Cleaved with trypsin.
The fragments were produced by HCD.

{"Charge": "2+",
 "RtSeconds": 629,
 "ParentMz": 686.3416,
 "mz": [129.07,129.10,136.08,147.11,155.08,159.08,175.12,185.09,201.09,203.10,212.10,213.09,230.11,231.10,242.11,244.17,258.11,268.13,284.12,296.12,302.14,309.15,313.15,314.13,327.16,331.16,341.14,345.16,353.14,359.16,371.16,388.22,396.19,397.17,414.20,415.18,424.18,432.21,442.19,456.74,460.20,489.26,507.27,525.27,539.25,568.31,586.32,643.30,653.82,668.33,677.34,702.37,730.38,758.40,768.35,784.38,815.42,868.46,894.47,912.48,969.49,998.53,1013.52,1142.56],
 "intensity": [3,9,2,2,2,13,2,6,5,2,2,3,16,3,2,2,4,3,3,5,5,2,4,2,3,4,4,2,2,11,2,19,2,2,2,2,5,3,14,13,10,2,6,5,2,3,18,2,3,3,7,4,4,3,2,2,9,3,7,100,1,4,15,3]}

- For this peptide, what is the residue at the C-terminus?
  Lysine [K].

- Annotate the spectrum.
  - y1, 147.11
- y4, 388.22
- y5, 489.26
- y6, 586.32
- y8, 758.40
- y9, 815.42
- y10, 912.48
- y10²⁺, 456.74
- y11, 1013.52
- y11²⁺, 507.27
- y12, 1142.56
- b2, 159.08
- b3, 230.11
- b4, 359.16
- b5, 460.20
- y1-H2O, 129.10
- y6-H2O, 568.31
- y10-H2O, 894.47
- b3-H2O, 212.10
- b4-H2O, 341.14
- b5-H2O, 442.19
- b6-H2O, 539.25
- b9-H2O, 768.35
- a4, 331.16
- a5, 432.21
- precursor-H2O²⁺, 677.34
- internal GA, 129.07
- internal PG, 155.08
- internal AE, 201.09
- internal ET-CO, 203.10
- internal ET-H2O, 213.09
- internal ET, 231.10
- internal PGS, 242.11
- internal GAE, 258.11
- internal AET-H2O, 284.12
- internal AET, 302.14
- internal TPGA, 327.16
- internal PGATPT, 525.27

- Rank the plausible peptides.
  TGAETPGATPTPGSK
P(correct): 0.99
Next best: n/a

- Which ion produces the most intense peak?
  That's y10 at m/z 912.48, in other words the last 10 residues (PGATPTPGSK), charge 1+.

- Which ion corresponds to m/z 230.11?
  The peak at m/z 230.11 comes from b3, that is, the first 3 residues (TGA), charge 1+.

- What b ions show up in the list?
  b2, b3, b4 and b5.

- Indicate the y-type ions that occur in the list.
  y1, y4, y5, y6, y8, y9, y10, y11 and y12.